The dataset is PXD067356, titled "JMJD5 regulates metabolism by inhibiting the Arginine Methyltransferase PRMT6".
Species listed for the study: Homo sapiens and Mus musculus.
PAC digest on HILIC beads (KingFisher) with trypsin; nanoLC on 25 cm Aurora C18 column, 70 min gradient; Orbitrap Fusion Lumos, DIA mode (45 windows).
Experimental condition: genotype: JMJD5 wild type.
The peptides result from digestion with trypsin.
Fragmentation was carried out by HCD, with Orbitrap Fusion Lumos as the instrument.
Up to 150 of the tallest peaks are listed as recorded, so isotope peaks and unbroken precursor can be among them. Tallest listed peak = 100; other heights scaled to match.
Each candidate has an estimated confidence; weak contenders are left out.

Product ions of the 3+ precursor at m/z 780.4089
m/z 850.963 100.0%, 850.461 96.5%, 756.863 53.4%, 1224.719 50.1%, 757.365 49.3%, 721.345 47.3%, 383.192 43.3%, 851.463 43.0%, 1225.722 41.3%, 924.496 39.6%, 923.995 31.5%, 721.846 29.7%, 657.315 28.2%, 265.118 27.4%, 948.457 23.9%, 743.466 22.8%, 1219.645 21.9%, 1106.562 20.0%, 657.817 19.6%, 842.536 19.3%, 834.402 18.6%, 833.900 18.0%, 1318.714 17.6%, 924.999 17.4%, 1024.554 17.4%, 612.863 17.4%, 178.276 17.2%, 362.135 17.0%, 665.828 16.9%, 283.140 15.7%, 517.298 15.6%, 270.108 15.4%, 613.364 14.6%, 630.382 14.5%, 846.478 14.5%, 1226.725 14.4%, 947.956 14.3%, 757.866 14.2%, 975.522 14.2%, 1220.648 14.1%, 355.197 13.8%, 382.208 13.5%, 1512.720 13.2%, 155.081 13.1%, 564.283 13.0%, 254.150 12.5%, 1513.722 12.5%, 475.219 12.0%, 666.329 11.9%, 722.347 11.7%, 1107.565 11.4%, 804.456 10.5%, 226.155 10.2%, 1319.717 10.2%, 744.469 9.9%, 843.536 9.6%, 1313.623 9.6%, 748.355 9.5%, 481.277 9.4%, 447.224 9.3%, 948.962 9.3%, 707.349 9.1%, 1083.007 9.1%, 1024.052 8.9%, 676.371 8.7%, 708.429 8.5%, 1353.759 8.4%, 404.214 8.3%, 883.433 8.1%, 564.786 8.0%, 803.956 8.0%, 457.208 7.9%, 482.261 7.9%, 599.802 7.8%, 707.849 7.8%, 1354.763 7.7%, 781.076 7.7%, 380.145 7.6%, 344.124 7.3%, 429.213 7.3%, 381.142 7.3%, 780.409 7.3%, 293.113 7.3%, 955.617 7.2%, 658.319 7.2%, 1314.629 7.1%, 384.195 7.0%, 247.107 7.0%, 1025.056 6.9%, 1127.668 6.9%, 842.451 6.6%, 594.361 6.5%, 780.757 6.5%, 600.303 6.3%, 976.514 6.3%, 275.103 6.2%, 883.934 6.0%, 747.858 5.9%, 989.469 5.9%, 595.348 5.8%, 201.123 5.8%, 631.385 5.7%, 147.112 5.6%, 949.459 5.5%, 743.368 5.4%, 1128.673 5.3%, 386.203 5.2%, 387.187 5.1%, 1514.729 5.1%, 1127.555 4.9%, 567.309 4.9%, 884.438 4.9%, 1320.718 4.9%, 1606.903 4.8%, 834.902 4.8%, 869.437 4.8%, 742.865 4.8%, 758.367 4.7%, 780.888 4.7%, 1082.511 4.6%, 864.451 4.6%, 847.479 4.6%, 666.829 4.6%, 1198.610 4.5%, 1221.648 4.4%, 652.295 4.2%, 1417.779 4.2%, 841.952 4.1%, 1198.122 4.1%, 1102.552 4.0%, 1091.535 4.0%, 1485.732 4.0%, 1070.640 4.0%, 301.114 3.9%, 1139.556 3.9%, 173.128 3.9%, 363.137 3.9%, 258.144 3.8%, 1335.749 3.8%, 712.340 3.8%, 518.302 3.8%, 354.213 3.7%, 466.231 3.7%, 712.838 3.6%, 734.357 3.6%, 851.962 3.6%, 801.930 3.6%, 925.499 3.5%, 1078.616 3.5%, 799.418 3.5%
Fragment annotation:
  147.112 y1 +K
  676.371 y6
  846.478 y8 +GI
  975.522 y9 +E
  1106.562 y10 +M
  1219.645 y11 +I
  1318.714 y12 +V
  1417.779 y13 +V
  801.930 y15++ +GQ
  850.461 y16++ +P
  923.995 y17++ +F
  1024.052 y19++ +SL
  293.113 b2 +EY
  380.145 b3 +S
  841.952 y16-NH3++
  275.103 b2-H2O
  362.135 b3-H2O
  475.219 b4-H2O
  1102.552 b10-H2O
  265.118 a2
  780.409 precursor+++
  283.140 int(PGQ)
  382.208 int(PGQV)
  386.203 int(GINT)
  481.277 int(PGQVV)
  594.361 int(PGQVVI)
  363.137 b3-H2O 13C
  842.451 y16-NH3++ 13C
  847.479 y8 13C
  850.963 y16++ 13C
  851.463 y16++ 13C2
  851.962 y16++ 13C3
  924.496 y17++ 13C
  924.999 y17++ 13C2
  925.499 y17++ 13C3
  1024.554 y19++ 13C
  1025.056 y19++ 13C2
  1107.565 y10 13C
  1220.648 y11 13C
  1221.648 y11 13C2
  1319.717 y12 13C
  1320.718 y12 13C2
Sequence: EYSLFPGQVVIMEGINTTGRK
How sure: 99%
Elemental formula: C104H167N27O32S | Monoisotopic mass: 2338.1991 Da | Precursor mass error: +2.5 ppm | Matched intensity: 36% | Neutral mass: 2338.205 Da | Order not shown by the fragments: E1-Y2, G7-Q8, G14-I15, N16-R20
Probably mixed in: HGQRITFTGEADQAPGVEPGDIVLLLQEK [z=4] - y3 404.214, y4 517.298, y5 630.382, y6 743.466, y7 842.536, y8 955.617, y9 1070.640, b10 1127.555, y10 1127.668, y11 1224.719, b12 1313.623, y12 1353.759, b14 1512.720, y15 1606.903